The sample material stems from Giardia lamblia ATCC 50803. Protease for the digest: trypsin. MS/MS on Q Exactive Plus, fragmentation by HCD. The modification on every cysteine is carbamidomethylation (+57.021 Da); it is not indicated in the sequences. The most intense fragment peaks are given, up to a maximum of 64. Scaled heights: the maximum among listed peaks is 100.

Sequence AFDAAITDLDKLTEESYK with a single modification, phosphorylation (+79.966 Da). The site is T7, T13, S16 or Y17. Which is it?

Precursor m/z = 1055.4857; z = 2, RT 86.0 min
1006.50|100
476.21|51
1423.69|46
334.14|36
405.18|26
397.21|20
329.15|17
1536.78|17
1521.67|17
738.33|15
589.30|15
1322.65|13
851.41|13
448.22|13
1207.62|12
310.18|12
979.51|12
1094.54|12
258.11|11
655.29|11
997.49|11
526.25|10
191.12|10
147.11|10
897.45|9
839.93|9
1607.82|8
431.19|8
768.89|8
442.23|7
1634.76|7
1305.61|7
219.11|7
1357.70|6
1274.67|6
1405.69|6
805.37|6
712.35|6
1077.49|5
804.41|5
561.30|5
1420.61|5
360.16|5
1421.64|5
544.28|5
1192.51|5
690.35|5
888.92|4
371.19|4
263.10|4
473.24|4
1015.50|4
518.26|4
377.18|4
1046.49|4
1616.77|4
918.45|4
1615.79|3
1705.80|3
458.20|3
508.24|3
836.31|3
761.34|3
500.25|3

y3 at 397.21, y4 at 526.25 and y5 at 655.29 can be explained by T13 but not by S16. A modification at T13 accounts for y2 at 310.18, y3 at 397.21 and y5 at 655.29, whereas one at Y17 does not. Judged by b8 at 805.37, b12 at 1274.67 and y10 at 1305.61, the fit is to T13 and not to T7. Site assignment: T13 (AFDAAITDLDKLT[+79.9663]EESYK).

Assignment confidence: confident
Fragment assignments: 147.11 (y1) | 191.12 (a2) | 219.11 (b2) | 258.11 (int. DAA) | 263.10 (int. FD) | 310.18 (y2) | 334.14 (b3) | 371.19 (int. DAAI) | 377.18 (a4) | 397.21 (y3) | 405.18 (b4) | 448.22 (a5) | 458.20 (b5-H2O) | 476.21 (b5) | 508.24 (y4-H2O) | 526.25 (y4) | 561.30 (a6) | 589.30 (b6) | 655.29 (y5) | 690.35 (b7) | 712.35 (y12-H3PO4++) | 738.33 (y6-H3PO4) | 761.34 (y12++) | 768.89 (y13-H3PO4++) | 804.41 (y14-H3PO4++) | 805.37 (b8) | 836.31 (y6) | 839.93 (y15-H3PO4++) | 851.41 (y7-H3PO4) | 888.92 (y15++) | 897.45 (y16-H3PO4++) | 918.45 (b9) | 979.51 (y8-H3PO4) | 1006.50 (precursor-H3PO4++) | 1046.49 (precursor-H2O++) | 1077.49 (y8) | 1094.54 (y9-H3PO4) | 1192.51 (y9) | 1207.62 (y10-H3PO4) | 1274.67 (b12) | 1305.61 (y10) | 1322.65 (y11-H3PO4) | 1357.70 (b13-H3PO4) | 1420.61 (y11) | 1423.69 (y12-H3PO4) | 1521.67 (y12) | 1536.78 (y13-H3PO4) | 1607.82 (y14-H3PO4) | 1615.79 (b15-H3PO4) | 1634.76 (y13) | 1705.80 (y14)